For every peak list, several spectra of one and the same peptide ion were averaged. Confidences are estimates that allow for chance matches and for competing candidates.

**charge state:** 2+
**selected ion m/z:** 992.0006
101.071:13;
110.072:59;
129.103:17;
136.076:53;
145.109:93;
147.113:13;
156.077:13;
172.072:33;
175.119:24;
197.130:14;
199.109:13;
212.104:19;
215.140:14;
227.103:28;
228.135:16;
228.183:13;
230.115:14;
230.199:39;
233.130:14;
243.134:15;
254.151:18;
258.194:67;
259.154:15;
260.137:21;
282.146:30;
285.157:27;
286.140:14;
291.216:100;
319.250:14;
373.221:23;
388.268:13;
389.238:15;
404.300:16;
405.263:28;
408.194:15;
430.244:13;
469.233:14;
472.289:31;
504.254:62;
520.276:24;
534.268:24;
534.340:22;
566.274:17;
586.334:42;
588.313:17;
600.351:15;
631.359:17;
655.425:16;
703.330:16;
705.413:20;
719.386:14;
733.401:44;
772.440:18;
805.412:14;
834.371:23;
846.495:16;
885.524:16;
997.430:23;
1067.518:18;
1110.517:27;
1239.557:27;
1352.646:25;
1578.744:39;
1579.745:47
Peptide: (itraq4)-LFPELELYTNDQNSR - confident
Modified residues: an iTRAQ 4-plex tag on the N-terminus | Theoretical neutral mass: 1981.9867 Da | Order taken from the database: P3-E4, T9-D11, Q12-S14
Explained peaks: 175.119 is y1 | 504.254 is y4 | 834.371 is y7 | 997.430 is y8 | 1110.517 is y9 | 1239.557 is y10 | 1352.646 is y11 | 1578.744 is y13 | 258.194 is b1 | 405.263 is b2 | 631.359 is b4 | 230.199 is a1 | 469.233 is internal PELE | 101.071 is imm Q | 136.076 is imm Y | 145.109 is tag ion | 1579.745 is y13 13C

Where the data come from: The sample was obtained from Plasmodium falciparum. Acquired with HCD fragmentation.